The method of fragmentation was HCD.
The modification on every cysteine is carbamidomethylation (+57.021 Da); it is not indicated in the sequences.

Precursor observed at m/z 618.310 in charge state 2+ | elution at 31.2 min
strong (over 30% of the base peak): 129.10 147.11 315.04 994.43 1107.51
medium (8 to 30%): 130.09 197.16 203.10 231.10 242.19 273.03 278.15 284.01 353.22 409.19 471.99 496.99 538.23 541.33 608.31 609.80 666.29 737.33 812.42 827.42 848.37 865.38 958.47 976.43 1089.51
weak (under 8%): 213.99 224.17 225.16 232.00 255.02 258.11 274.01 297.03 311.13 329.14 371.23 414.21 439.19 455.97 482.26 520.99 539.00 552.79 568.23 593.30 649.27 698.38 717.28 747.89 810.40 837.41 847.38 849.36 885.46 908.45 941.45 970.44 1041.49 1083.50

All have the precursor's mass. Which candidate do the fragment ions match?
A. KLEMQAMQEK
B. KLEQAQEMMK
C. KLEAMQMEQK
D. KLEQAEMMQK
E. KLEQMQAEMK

The answer is B.

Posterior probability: 99%
Annotation: 129.10 [y1-H2O]; 130.09 [y1-NH3]; 147.11 [y1]; 224.17 [b2-H2O]; 225.16 [b2-NH3]; 242.19 [b2]; 258.11 [int(EQ)]; 278.15 [y2]; 311.13 [int(EQA-H2O)]; 329.14 [int(EQA)]; 353.22 [b3-H2O]; 371.23 [b3]; 409.19 [y3]; 414.21 [b7++]; 482.26 [b4-NH3]; 538.23 [y4]; 609.80 [parent-NH3++]; 649.27 [y5-NH3]; 666.29 [y5]; 698.38 [b6]; 737.33 [y6]; 810.40 [b7-NH3]; 827.42 [b7]; 847.38 [y7-H2O]; 848.37 [y7-NH3]; 865.38 [y7]; 941.45 [b8-NH3]; 958.47 [b8]; 976.43 [y8-H2O]; 994.43 [y8]; 1089.51 [b9]; 1107.51 [y9]